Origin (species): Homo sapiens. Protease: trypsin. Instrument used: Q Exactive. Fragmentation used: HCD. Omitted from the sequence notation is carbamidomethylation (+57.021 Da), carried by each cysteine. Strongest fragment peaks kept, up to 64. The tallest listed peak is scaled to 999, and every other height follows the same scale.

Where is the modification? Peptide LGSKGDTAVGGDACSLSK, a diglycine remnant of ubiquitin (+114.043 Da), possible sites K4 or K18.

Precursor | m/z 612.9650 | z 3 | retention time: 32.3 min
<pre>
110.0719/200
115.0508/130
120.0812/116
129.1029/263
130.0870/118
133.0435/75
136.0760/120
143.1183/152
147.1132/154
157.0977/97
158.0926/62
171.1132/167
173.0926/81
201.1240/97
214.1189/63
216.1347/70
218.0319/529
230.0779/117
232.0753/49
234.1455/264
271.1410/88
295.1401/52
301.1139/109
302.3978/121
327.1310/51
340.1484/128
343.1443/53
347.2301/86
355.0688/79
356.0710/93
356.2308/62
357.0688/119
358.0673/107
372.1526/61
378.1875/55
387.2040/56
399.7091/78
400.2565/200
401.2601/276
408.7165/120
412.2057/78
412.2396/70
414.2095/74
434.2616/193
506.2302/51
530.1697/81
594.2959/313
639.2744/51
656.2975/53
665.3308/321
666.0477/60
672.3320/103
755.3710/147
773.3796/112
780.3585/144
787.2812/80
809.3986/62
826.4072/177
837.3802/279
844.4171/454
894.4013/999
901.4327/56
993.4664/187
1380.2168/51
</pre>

K4 fits y(5) at 594.2959, y(6) at 665.3308 and b(8) at 844.4171; the alternative, K18, fails to. It sits on K4: LGSK(gg)GDTAVGGDACSLSK.

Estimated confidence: 0.99
Ion assignments: 147.1132 y(1), 234.1455 y(2), 347.2301 y(3), 434.2616 y(4), 594.2959 y(5), 665.3308 y(6), 780.3585 y(7), 837.3802 y(8), 894.4013 y(9), 993.4664 y(10), 171.1132 b(2), 672.3320 b(6), 773.3796 b(7), 844.4171 b(8), 129.1029 y(1)-H2O, 130.0870 y(1)-NH3, 216.1347 y(2)-H2O, 755.3710 b(7)-H2O, 378.1875 b(7)-H2O^2+, 826.4072 b(8)-H2O, 143.1183 a(2), 115.0508 internal GG, 157.0977 internal VG, 173.0926 internal TA, 201.1240 internal SL, 214.1189 internal VGG, 230.0779 internal GGD, 232.0753 internal AC, 301.1139 internal GGDA, 133.0435 imm C(cam)